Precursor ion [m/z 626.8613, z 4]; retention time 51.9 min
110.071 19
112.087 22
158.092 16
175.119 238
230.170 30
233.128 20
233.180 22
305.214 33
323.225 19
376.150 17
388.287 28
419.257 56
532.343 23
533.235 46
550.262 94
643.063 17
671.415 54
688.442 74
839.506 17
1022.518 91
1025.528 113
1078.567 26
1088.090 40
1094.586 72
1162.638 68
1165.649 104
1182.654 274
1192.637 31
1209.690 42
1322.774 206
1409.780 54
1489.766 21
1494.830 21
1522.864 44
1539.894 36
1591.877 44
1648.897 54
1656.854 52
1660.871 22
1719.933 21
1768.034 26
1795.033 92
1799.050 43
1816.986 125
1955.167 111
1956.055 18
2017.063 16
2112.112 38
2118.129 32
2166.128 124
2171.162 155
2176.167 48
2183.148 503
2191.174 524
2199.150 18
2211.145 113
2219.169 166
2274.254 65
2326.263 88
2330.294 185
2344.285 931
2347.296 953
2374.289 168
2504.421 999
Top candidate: (+304.21)-NIRPAGPGDLGGLK(+304.21)PYDR
Probability: 99%
Modified residues: a TMTpro tag on the N-terminus and a TMTpro tag on K14
Theoretical neutral mass: 2503.4156 Da
Mass error: +0.2 ppm
Share of listed intensity explained: 38%
Backbone bonds with an ion: 13 of 17
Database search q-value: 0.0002
Protein: Glutamate receptor-interacting protein 1 (Grip1, P97879)
Protein's organism: Rattus norvegicus
Fragment annotation: 112.087 (R-NH3 immonium); 158.092 (y1-NH3); 175.119 (y1); 305.214 (whole tag); 376.150 (int. PYD); 419.257 (b1); 532.343 (b2); 533.235 (y4-NH3); 550.262 (y4); 671.415 (b3-NH3); 688.442 (b3); 839.506 (b5-NH3); 1165.649 (b17^2); 1182.654 (b9); 1209.690 (y8); 1322.774 (y9); 1409.780 (b12); 1494.830 (y11); 1522.864 (b13); 1591.877 (y12); 1648.897 (y13); 1719.933 (y14); 1816.986 (y15); 1955.167 (b14); 1956.055 (y16-NH3); 2330.294 (b17); 2504.421 (p)

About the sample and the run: The sample originates from Rattus norvegicus. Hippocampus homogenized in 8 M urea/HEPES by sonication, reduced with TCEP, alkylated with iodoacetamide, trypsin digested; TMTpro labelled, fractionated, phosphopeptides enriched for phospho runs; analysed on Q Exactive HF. Protease: trypsin. Run on Q Exactive HF.